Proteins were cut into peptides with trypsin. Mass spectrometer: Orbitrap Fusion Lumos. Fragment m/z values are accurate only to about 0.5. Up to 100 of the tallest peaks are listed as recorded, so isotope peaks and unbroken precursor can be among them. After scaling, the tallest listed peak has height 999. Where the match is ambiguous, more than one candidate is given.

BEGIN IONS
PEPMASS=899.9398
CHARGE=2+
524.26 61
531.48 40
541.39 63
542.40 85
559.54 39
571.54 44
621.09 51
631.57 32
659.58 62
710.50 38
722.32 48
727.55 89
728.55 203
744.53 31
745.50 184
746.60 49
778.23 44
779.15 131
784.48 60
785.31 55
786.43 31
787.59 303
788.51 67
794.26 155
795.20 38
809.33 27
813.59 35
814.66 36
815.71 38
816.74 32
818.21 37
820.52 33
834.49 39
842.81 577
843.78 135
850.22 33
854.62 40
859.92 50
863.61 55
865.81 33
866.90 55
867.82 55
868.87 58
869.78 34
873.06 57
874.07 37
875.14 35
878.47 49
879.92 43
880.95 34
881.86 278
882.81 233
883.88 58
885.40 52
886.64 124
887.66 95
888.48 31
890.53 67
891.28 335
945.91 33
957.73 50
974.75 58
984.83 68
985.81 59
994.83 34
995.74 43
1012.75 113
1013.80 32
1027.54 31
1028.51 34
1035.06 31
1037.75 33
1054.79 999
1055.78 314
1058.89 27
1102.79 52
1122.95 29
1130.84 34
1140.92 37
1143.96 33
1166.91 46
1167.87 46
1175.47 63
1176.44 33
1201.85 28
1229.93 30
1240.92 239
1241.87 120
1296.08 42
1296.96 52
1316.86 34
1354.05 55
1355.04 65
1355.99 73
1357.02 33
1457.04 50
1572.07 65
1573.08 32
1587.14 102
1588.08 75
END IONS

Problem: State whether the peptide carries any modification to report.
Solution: No.

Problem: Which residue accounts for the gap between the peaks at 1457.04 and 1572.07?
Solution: A residue mass of 115.03, that of aspartate (D), matches the observed gap of 115.03.

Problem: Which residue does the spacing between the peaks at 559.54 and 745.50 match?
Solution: The separation is 185.96, consistent with tryptophan (W) at residue mass 186.08.

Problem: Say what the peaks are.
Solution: y5 at 659.58; y6 +Q at 787.59; y7 +V at 886.64; y8 +A at 957.73; y9 +P at 1054.79; y10 +W at 1240.92; y11 +D at 1355.99; y12 +T at 1457.04; y13 +D at 1572.07; b5 at 559.54; b6 +W at 745.50; b7 +P at 842.81; b9 +AV at 1012.75; y9-NH3 at 1037.75; b5-H2O at 541.39; b5-NH3 at 542.40; b6-H2O at 727.55; b6-NH3 at 728.55; b9-NH3 at 995.74; p-H2O++ at 891.28; b6 iso1 at 746.60; y6 iso1 at 788.51; b7 iso1 at 843.78; b9 iso1 at 1013.80; y9 iso1 at 1055.78; y10 iso1 at 1241.87; y11 iso1 at 1357.02; y13 iso1 at 1573.08

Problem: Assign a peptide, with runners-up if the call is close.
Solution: QVDTDWPAVQQNLER
Est. probability: 99%

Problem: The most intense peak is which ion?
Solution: m/z 1054.79: y9, the last 9 residues (PAVQQNLER), charge 1+.

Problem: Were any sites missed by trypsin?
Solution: No, none.

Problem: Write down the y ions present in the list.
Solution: y5, y6, y7, y8, y9, y10, y11, y12 and y13.